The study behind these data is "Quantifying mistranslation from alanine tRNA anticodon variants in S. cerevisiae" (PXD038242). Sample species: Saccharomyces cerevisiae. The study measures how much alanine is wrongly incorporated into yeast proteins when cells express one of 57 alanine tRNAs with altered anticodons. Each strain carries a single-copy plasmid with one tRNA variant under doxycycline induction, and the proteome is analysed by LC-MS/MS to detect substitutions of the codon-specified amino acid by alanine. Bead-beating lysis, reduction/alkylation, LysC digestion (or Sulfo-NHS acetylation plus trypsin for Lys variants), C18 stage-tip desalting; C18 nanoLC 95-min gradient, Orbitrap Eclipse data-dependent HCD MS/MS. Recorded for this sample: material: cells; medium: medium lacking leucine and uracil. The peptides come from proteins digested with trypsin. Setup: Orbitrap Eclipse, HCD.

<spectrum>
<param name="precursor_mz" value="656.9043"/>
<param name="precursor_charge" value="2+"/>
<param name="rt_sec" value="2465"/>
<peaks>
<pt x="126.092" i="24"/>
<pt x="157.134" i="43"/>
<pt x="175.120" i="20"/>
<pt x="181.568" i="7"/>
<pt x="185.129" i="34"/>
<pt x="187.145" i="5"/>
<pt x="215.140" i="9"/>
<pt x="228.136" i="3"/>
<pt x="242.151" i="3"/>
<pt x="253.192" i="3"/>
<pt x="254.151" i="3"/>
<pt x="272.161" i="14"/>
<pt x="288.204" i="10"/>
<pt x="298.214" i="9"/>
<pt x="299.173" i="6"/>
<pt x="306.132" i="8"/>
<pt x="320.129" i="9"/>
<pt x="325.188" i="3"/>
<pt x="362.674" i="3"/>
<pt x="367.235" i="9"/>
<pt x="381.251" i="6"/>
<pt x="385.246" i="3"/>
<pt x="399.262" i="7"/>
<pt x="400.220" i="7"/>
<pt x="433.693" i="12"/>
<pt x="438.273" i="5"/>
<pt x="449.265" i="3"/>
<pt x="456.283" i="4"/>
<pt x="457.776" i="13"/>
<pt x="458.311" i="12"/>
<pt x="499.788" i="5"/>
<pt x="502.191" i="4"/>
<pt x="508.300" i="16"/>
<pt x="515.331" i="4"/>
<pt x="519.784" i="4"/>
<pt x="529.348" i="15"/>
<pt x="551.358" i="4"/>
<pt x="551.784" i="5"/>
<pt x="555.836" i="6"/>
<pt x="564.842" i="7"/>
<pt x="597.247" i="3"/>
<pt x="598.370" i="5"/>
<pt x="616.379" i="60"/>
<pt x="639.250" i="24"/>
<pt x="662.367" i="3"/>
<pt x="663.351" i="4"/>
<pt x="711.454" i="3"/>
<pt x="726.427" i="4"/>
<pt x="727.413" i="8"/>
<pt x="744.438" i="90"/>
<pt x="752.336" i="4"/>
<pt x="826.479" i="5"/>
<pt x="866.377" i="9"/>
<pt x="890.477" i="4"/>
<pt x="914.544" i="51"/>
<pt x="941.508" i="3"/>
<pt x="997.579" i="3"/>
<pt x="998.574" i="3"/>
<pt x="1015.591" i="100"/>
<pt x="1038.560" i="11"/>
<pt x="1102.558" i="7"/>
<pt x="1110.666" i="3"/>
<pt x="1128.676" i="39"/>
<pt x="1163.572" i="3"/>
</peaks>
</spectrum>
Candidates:
- AIITK[+42.0106]QSAK[+42.0106]IR (confidence 90%)
Mods: acetylation on K5 and acetylation on K9 | Elemental formula: C58H105N17O17 | Calculated monoisotopic mass: 1311.7874 Da | Mass error: +5.0 ppm | Share of listed intensity explained: 81% | Bond coverage: 9 of 10 | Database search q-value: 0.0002 | Protein: AP-1 complex subunit gamma-1 (APL4, Q12028) | Organism: Saccharomyces cerevisiae | Precursor neutral mass: 1311.794 Da
Peak labels:
175.120 → y1 +R
288.204 → y2 +I
458.311 → y3 +K[+42.0106]
529.348 → y4 +A
616.379 → y5 +S
744.438 → y6 +Q
914.544 → y7 +K[+42.0106]
457.776 → y7^2
1015.591 → y8 +T
508.300 → y8^2
1128.676 → y9 +I
564.842 → y9^2
185.129 → b2 +AI
298.214 → b3 +I
399.262 → b4 +T
598.370 → y5-H2O
726.427 → y6-H2O
727.413 → y6-NH3
449.265 → y7-NH3^2
997.579 → y8-H2O
998.574 → y8-NH3
499.788 → y8-NH3^2
1110.666 → y9-H2O
555.836 → y9-H2O^2
381.251 → b4-H2O
551.358 → b5-H2O
157.134 → a2
187.145 → int IT-CO
215.140 → int IT
242.151 → int AK[+42.0106]
254.151 → int TK[+42.0106]-H2O
272.161 → int TK[+42.0106]
299.173 → int K[+42.0106]Q
367.235 → int ITK[+42.0106]-H2O
385.246 → int ITK[+42.0106]
400.220 → int TK[+42.0106]Q
126.092 → imm. K(ac)-NH3